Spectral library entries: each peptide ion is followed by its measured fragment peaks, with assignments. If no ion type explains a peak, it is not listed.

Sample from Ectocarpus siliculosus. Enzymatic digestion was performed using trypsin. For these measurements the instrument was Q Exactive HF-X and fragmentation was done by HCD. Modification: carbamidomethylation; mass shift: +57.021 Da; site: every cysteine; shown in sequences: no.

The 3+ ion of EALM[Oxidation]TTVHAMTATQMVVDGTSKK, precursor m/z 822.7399
734.4066 <100> (y7); 833.4726 <84> (y8)
964.5143 <74> (y9); 520.3100 <60> (y5)
201.0872 <57> (b2); 635.3365 <55> (y6)
233.1319 <41> (internal LM[Oxidation]-CO); 173.0922 <39> (a2)
1003.5046 <35> (y19^2); 1092.5652 <27> (y10)
1075.5372 <25> (y10-NH3); 314.1722 <21> (b3)
261.1270 <21> (internal LM[Oxidation]); 1193.6180 <19> (y11)
443.1954 <19> (b4-H2O); 230.1141 <19> (internal TQ)
852.9223 <18> (y16^2); 592.7747 <18> (b11-H2O^2)
296.1608 <18> (b3-H2O); 1083.4979 <17> (b10-H2O)
461.2135 <17> (b4); 678.8205 <16> (b13-H2O^2)
1101.5200 <15> (b10); 1068.5146 <13> (y20-NH3^2)
183.0769 <13> (b2-H2O); 1365.7162 <13> (y13)
808.3655 <12> (b15-H2O^2); 952.4594 <12> (b9-H2O)
538.2817 <12> (y10-NH3^2); 1184.5295 <11> (b11-H2O)
1356.6099 <11> (b13-H2O); 597.3038 <11> (y11^2)
1374.6208 <10> (b13); 537.7758 <10> (y10-H2O^2)
ID confidence: high, 99%